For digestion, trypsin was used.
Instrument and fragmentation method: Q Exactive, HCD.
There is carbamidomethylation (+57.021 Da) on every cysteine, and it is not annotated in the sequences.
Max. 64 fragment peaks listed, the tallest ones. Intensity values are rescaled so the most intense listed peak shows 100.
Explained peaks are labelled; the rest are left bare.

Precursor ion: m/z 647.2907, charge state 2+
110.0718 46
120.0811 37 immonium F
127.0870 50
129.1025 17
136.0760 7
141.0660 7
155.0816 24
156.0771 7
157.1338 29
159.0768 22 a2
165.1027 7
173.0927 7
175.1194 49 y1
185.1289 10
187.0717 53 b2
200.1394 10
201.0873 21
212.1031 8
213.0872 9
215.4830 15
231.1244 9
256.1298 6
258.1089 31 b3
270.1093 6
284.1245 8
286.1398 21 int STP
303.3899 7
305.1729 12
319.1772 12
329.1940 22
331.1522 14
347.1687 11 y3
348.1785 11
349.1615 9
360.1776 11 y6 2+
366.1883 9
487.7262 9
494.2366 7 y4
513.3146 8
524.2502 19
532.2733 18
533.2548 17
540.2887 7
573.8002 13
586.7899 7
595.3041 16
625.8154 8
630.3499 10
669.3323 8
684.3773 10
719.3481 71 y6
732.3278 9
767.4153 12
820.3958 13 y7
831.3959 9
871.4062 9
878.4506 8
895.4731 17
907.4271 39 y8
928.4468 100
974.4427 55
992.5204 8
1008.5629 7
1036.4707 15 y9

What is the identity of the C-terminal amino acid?
The residue is arginine (R).

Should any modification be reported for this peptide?
No modifications to list.

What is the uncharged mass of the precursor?
The neutral mass is 1292.567 Da, from (m/z − 1.00728) × 2.

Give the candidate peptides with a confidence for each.
1. DAAESTPQFGDR, probability 99%

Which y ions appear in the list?
y1, y3, y4, y6, y7, y8 and y9.

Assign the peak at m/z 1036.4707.
That's y9 at m/z 1036.4707, in other words the last 9 residues (ESTPQFGDR), charge 1+.

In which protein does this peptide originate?
Delta-aminolevulinic acid dehydratase (HNP85_000968, A0A7J9S0D7), residues 206 to 217 (shared; other genes: 7).

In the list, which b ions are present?
b2 and b3.